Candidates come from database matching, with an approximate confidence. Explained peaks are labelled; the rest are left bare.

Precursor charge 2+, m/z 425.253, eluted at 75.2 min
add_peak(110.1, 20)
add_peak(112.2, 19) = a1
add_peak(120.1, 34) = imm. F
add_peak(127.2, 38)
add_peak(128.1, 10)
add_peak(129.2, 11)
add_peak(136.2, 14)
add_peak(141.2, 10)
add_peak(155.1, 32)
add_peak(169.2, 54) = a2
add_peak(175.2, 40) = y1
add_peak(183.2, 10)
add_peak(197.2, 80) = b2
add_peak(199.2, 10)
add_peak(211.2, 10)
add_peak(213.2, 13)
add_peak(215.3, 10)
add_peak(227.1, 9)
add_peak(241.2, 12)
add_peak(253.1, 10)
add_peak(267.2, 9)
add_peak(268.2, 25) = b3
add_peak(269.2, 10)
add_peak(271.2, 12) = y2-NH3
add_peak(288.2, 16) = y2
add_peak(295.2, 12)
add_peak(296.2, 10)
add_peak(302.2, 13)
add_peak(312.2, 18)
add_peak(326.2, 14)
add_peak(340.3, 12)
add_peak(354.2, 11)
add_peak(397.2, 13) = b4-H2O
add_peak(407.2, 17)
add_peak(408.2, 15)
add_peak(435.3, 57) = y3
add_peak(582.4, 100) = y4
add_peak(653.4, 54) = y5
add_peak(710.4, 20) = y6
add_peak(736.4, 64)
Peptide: [+26.0157]-LGAFFIR - favoured, 80%
Observed mass: 848.491 Da

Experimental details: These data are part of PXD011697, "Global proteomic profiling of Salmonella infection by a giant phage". Sample origin: Salmonella phage SPN3US. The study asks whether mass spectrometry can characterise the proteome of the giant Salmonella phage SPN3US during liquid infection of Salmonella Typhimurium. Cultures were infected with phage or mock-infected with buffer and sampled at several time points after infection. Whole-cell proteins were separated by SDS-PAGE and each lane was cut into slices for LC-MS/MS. Digestion enzyme: trypsin. Instrument of acquisition: Orbitrap Fusion Lumos. MS2 resolution: low (0.5 m/z tolerance).